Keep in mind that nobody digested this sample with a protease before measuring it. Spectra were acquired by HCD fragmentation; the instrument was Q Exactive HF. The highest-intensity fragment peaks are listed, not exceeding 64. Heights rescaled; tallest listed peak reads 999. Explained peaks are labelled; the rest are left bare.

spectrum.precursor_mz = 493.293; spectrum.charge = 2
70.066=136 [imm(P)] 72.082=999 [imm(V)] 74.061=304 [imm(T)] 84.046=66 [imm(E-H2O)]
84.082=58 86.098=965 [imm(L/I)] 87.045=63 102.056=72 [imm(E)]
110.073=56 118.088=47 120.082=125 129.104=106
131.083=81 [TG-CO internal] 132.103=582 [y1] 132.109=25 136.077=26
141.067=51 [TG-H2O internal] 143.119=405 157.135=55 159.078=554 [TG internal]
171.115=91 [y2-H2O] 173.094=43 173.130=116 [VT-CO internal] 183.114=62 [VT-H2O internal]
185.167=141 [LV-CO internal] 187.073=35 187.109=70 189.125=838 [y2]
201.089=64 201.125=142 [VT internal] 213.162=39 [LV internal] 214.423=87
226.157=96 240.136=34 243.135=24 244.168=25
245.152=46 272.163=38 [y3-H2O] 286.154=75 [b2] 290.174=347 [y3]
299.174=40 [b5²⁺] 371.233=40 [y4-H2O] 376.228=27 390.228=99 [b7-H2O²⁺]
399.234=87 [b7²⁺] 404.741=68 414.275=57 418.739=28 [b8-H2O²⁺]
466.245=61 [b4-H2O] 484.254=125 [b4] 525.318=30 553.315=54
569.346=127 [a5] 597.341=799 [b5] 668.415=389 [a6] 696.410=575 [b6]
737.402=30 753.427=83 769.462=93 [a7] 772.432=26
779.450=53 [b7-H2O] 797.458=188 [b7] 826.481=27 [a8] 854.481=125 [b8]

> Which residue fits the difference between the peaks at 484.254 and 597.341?
The gap comes to 113.087. The residue that fits is leucine or isoleucine (L/I), residue mass 113.084.

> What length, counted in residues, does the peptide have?
Length: 9 residues.

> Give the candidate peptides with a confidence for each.
REPTLVTGL - 99%